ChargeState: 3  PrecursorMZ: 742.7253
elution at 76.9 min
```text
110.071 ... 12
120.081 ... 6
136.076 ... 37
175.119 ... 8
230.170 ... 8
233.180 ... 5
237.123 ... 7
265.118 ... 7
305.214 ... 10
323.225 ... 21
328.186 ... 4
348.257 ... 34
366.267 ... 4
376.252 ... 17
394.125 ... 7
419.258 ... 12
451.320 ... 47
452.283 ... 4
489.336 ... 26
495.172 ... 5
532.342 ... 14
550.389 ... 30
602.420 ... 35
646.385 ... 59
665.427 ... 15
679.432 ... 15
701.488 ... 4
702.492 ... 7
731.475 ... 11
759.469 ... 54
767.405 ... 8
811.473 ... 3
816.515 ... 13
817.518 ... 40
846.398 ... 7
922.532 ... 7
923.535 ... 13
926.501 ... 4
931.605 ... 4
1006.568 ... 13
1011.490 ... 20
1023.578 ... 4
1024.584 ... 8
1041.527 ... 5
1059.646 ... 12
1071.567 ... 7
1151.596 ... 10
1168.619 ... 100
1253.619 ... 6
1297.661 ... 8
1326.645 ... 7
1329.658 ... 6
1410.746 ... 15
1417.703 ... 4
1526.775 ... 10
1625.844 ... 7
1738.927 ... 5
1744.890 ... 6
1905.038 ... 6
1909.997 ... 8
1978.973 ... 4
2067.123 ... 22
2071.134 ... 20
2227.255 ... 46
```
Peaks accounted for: y1 +K(+304.21) (451.320), y2 +V (550.389), y3 +E (679.432), b1 +(+304.21)-N (419.258), b2 +I (532.342), b3 +N (646.385), b4 +I (759.469), b5 +Y (922.532), b6 +T (1023.578), a4 (731.475), int YDD (394.125), int TYDD (495.172), imm(Y) (136.076), intact tag (305.214)
Top candidate: (+304.21)-NINIYTYDDMEVK(+304.21)
Assignment confidence: 99%
Other candidates: none in contention
Modifications: a TMTpro tag on the N-terminus and a TMTpro tag on K13
Formula: C87[13C]14H158N18[15N]4O31S
Precursor mass error: +0.2 ppm
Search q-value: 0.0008
Protein match: Stathmin-2 (Stmn2, P21818)
Neutral mass: 2225.154 Da
Residues the ladder does not order: Y7-M10

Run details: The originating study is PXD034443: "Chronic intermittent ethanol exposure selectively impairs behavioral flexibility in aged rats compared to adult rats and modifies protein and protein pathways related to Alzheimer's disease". The origin of the sample is Rattus norvegicus. Sample details: material: hippocampus; time: aged (70 weeks old at start); tmt mix: ethanol gavage and water gavage rats; fraction: 24. Digested with trypsin. Instrument: Q Exactive HF.